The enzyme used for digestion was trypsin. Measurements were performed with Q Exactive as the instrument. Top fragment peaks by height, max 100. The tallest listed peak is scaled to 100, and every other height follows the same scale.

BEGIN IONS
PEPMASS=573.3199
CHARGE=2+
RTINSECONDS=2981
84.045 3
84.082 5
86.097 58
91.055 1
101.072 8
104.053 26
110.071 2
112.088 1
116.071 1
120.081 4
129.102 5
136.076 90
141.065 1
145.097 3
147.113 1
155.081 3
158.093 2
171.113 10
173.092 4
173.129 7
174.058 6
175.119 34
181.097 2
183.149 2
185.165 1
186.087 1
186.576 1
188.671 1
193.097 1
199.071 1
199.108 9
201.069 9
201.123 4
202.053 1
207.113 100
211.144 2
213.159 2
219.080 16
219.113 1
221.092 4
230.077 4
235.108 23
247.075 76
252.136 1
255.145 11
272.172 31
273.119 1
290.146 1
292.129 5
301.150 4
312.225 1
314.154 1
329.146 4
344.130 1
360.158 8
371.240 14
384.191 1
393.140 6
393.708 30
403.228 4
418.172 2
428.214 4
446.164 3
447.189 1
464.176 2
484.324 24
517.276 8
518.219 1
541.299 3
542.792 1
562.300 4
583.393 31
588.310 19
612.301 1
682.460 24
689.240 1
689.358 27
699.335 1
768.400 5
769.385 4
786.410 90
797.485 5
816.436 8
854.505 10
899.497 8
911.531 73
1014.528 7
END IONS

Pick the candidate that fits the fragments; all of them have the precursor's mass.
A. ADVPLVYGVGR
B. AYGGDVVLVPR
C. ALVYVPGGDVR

Candidate B: AYGGDVVLVPR.

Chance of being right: 99%
Explained peaks: Imm-L/I = 86.097; Imm-R-NH3 = 112.088; Imm-Y = 136.076; y1-NH3 = 158.093; y1 = 175.119; internal-VL-CO = 185.165; internal-YG-CO = 193.097; a2 = 207.113; internal-VL = 213.159; internal-YG = 221.092; internal-GGD = 230.077; b2 = 235.108; y2-NH3 = 255.145; y2 = 272.172; b3 = 292.129; internal-GGDV = 329.146; y3 = 371.240; internal-YGGD = 393.140; b5-H2O = 446.164; b5 = 464.176; y4 = 484.324; y5 = 583.393; y6 = 682.460; y7 = 797.485; y8 = 854.505; y9 = 911.531
Apparently also in the isolation window: MDLPTANLDR [z=2] - b2 = 247.075; y2 = 290.146; b3 = 360.158; y3 = 403.228; y4 = 517.276; y5 = 588.310; y6 = 689.358; y7 = 786.410; y8 = 899.497; y9 = 1014.528